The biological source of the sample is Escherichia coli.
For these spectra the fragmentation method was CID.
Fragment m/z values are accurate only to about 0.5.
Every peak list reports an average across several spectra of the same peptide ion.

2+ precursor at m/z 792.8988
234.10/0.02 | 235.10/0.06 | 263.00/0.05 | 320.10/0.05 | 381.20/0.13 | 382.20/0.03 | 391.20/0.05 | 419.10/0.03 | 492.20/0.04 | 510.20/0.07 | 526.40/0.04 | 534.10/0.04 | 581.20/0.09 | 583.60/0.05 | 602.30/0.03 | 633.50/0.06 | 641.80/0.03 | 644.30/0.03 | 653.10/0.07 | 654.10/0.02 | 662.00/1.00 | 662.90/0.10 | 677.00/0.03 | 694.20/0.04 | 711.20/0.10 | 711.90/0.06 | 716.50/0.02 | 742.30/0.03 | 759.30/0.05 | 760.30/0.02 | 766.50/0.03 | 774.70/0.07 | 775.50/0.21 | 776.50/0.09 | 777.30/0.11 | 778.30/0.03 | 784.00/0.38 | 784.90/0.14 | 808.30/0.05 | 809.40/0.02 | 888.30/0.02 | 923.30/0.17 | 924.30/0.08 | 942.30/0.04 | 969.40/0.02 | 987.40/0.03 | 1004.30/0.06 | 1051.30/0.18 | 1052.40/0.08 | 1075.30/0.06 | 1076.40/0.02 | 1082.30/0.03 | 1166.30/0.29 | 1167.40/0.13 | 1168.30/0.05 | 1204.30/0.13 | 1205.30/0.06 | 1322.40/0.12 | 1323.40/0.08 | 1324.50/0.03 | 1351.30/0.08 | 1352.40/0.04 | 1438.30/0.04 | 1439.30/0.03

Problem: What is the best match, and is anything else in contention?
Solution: YVGVDKDNLAEFSK
Confidence: confident, 99%

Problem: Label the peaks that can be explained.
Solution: 234.10: y2, 381.20: y3, 510.20: y4, 581.20: y5, 694.20: y6, 808.30: y7, 923.30: y8, 1051.30: y9, 1166.30: y10, 583.60: y10++, 1322.40: y12, 711.20: y13++, 263.00: b2, 320.10: b3, 419.10: b4, 534.10: b5, 662.00: b6, 777.30: b7, 1004.30: b9, 1075.30: b10, 1204.30: b11, 1351.30: b12, 1438.30: b13, 644.30: b6-H2O, 987.40: b9-NH3, 235.10: a2, 784.00: p-H2O++, 382.20: y3 iso1, 662.90: b6 iso1, 778.30: b7 iso1, 809.40: y7 iso1, 924.30: y8 iso1, 1052.40: y9 iso1, 1076.40: b10 iso1, 1167.40: y10 iso1, 1205.30: b11 iso1, 1352.40: b12 iso1, 1439.30: b13 iso1

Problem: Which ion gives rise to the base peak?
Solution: m/z 662.00 is b6: the first 6 residues (YVGVDK), charge 1+.

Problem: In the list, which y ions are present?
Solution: y2, y3, y4, y5, y6, y7, y8, y9, y10, y12 and y13.

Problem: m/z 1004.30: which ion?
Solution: m/z 1004.30 is assigned as b9, that is, the first 9 residues (YVGVDKDNL), charge 1+.